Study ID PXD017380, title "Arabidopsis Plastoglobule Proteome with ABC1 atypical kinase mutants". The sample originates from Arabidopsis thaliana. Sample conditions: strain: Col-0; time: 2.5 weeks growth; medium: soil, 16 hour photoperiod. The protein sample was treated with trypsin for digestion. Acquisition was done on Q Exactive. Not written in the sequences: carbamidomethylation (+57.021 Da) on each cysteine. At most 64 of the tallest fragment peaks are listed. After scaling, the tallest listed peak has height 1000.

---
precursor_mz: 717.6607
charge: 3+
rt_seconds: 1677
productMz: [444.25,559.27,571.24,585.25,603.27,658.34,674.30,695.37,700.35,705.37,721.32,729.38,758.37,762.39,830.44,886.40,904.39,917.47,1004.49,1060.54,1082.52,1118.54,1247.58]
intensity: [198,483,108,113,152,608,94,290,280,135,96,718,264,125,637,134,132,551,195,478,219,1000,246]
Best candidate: SEVSAEAETEGGSSTAVDEAPK (high, 99%)
PTMs: none
Measured neutral mass: 2149.960 Da
Specificity: one end was not made by the enzyme
Residues whose order the peaks leave open: S1-E6, E8-T9, E19-K22
Labelled peaks:
- y4, 444.25
- y5, 559.27
- b6-H2O, 585.25
- b6, 603.27
- y6, 658.34
- b7, 674.30
- y7, 729.38
- y8, 830.44
- b9-H2O, 886.40
- b9, 904.39
- y9, 917.47
- y10, 1004.49
- y12, 1118.54
- y13, 1247.58